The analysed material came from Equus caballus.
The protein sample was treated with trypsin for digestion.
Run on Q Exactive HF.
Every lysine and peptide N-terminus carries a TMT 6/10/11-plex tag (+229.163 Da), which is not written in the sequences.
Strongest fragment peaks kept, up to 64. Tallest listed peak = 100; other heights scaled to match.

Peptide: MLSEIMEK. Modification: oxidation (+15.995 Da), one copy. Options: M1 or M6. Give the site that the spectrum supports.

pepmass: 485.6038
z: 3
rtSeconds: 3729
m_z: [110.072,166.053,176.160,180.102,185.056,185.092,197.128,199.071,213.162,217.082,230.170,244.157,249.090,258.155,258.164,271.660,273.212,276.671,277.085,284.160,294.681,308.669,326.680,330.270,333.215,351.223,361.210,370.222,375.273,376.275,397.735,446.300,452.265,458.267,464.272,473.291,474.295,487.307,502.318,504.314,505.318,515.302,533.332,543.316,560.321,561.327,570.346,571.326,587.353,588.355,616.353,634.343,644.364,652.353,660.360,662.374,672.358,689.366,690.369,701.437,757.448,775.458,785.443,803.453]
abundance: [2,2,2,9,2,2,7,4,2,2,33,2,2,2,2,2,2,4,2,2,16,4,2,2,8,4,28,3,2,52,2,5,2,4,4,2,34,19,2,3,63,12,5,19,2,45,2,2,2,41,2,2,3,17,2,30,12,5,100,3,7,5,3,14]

Agreement with b(2) at 474.295, b(3) at 561.327 and b(4) at 690.369 is found for M6 but not for M1. The modified site is M6, giving MLSEIM(ox)EK.

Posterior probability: 0.99
Annotation: 199.071 -> int SE-H2O; 217.082 -> int SE; 230.170 -> tag ion; 244.157 -> y(2)-H2O^2+; 249.090 -> int M(ox)E-CO; 277.085 -> int M(ox)E; 294.681 -> y(3)-CH4SO^2+; 326.680 -> y(3)^2+; 333.215 -> a(1); 361.210 -> b(1); 376.275 -> y(1); 446.300 -> a(2); 464.272 -> parent-CH4SO^3+; 474.295 -> b(2); 487.307 -> y(2)-H2O; 505.318 -> y(2); 533.332 -> a(3); 543.316 -> b(3)-H2O; 561.327 -> b(3); 588.355 -> y(3)-CH4SO; 634.343 -> y(3)-H2O; 652.353 -> y(3); 662.374 -> a(4); 672.358 -> b(4)-H2O; 690.369 -> b(4); 701.437 -> y(4)-CH4SO; 775.458 -> a(5); 785.443 -> b(5)-H2O; 803.453 -> b(5)